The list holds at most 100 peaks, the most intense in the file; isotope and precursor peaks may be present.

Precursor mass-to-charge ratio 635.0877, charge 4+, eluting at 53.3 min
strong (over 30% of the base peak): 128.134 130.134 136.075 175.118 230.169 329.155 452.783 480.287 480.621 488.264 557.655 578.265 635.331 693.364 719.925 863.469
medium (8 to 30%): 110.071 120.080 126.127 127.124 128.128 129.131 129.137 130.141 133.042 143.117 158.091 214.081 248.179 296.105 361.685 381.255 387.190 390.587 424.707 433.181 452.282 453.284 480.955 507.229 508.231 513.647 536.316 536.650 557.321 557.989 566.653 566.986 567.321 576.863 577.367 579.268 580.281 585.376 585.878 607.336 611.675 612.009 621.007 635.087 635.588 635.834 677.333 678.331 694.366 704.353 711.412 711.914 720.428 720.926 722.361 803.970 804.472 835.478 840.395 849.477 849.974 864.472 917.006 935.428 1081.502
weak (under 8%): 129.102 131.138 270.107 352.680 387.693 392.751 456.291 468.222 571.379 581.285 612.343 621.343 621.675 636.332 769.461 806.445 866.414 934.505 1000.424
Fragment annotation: y_1 (175.12), y_4 (507.23), y_5 (578.27), y_6 (677.33), y_7 (840.40), y_8 (1000.42), b_6²⁺ (585.38), b_6³⁺ (390.59), b_9²⁺ (719.93), b_9³⁺ (480.29), b_10²⁺ (769.46), b_11²⁺ (849.48), b_11³⁺ (566.65), b_12³⁺ (621.01), y_1-NH3 (158.09), y_3-NH3 (433.18), b_6-NH3²⁺ (576.86), b_9-NH3²⁺ (711.41), a_3 (571.38), prec⁴⁺ (635.09), internal PGD (270.11), immonium C(cam) (133.04), immonium Y (136.08), cleaved tag (230.17), reporter ion (126.13), reporter ion (127.12), reporter ion (128.13), reporter ion (128.13), reporter ion (129.13), reporter ion (129.14), reporter ion (130.13), reporter ion (130.14), reporter ion (131.14), b_9³⁺ M+1 (480.62), b_9³⁺ M+2 (480.96), y_4 M+1 (508.23), b_11³⁺ M+1 (566.99), b_11³⁺ M+2 (567.32), b_6-NH3²⁺ M+1 (577.37), y_5 M+1 (579.27), b_6²⁺ M+1 (585.88), b_12³⁺ M+1 (621.34), b_12³⁺ M+2 (621.68), y_6 M+1 (678.33), b_9-NH3²⁺ M+1 (711.91), b_9²⁺ M+1 (720.43), b_9²⁺ M+2 (720.93), b_11²⁺ M+1 (849.97)
Rank 1: [+229.1629]-RNVNVK[+229.1629]PGDVC[+57.0215]YVAGW[+31.9898]GR
Assignment confidence: fairly confident
Other contenders: none
Modifications: a TMT 6/10/11-plex tag on the N-terminus, a TMT 6/10/11-plex tag on K6, carbamidomethylation on C11 and dioxidation on W16 | Monoisotopic mass: 2536.3375 Da | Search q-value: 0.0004 | Protein: Granzyme B(G,H) (Gzmb, P04187) | Residues: 132-149 | Protein's organism: Mus musculus | Measured neutral mass: 2536.322 Da

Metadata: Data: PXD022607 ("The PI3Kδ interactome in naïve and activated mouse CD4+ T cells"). This sample is of Mus musculus origin. Experimental condition: material: CD4+ T cell blasts; extract: streptavidin affinity purification; mixed: p110δ-AviTag vs control pull-down, unstimulated vs TCR-stimulated. The digestion used trypsin. Fragmentation: HCD; instrument: Q Exactive Plus.